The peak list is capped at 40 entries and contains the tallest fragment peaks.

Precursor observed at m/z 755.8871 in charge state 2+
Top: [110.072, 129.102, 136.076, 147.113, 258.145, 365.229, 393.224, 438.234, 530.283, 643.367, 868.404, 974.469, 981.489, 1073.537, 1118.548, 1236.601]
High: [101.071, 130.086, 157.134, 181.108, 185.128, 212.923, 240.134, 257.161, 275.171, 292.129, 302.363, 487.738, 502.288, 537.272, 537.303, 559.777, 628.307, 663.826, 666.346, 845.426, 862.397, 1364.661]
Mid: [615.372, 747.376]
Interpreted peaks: y1 +K = 147.11, y2 +Q = 275.17, y3 +Y = 438.23, y4 +V = 537.30, y5 +E = 666.35, y7 +SD = 868.40, y8 +I = 981.49, y9 +H = 1118.55, y9²⁺ = 559.78, y10²⁺ +H = 628.31, y11²⁺ +A = 663.83, b2 +AL = 185.13, b4 +AH = 393.22, b5 +H = 530.28, b6 +I = 643.37, b8 +SD = 845.43, b9 +E = 974.47, b9²⁺ = 487.74, b10 +V = 1073.54, b10²⁺ = 537.27, b11 +Y = 1236.60, b12 +Q = 1364.66, y1-H2O = 129.10, y1-NH3 = 130.09, y2-H2O = 257.16, y2-NH3 = 258.15, a2 = 157.13, a4 = 365.23, a5 = 502.29, a6 = 615.37, parent-NH3²⁺ = 747.38, int YQ = 292.13, imm(Q) = 101.07, imm(H) = 110.07, imm(Y) = 136.08
Possible peptides:
#1 ALAHHISDEVYQK | 0.99
Modifications: none
Error: +1.4 ppm
Backbone bonds with an ion: 10 of 12
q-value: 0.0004
Protein's organism: Legionella pneumophila
Observed mass: 1509.760 Da

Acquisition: The origin of the sample is Legionella pneumophila. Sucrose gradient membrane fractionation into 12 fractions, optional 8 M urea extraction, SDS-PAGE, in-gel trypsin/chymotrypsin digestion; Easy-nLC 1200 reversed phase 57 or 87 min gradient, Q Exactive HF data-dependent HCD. Digestion: trypsin. The data were collected using HCD fragmentation.